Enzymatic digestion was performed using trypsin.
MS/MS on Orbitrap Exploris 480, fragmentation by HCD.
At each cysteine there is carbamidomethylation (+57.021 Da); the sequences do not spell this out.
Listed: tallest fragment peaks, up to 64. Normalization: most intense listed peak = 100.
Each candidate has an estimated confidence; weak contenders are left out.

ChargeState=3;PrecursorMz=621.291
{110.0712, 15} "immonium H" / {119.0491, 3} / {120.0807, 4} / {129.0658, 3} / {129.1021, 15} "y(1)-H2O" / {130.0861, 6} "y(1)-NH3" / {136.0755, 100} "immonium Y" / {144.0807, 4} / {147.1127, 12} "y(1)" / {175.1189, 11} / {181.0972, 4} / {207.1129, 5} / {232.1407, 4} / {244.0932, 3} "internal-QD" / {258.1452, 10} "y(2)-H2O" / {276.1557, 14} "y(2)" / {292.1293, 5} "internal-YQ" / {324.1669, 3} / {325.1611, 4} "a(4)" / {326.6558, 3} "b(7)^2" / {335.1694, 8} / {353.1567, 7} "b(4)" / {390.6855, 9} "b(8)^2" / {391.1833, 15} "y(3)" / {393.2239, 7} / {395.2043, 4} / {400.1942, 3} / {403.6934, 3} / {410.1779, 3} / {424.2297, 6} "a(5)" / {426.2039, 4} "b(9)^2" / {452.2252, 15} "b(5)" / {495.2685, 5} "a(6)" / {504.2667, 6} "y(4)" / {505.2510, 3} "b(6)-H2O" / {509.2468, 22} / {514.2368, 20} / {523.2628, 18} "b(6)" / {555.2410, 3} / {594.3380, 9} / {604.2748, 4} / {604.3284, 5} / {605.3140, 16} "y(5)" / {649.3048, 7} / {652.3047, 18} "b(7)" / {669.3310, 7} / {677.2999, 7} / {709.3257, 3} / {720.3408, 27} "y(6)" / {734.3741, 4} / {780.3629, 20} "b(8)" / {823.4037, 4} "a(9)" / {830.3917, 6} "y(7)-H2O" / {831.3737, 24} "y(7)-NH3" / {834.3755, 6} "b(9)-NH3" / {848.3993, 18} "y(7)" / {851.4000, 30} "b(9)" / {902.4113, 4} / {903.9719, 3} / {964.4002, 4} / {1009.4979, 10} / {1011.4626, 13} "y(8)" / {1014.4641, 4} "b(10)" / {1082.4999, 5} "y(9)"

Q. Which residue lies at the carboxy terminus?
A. It is lysine (K).

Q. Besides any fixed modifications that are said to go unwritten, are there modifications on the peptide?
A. None to report.

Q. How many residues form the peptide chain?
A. It has 17 residues.

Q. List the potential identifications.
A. {"ASGHVAEQAYQDTLDEK": "confident, 99%"}

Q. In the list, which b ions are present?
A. b4, b5, b6, b7, b8, b9 and b10.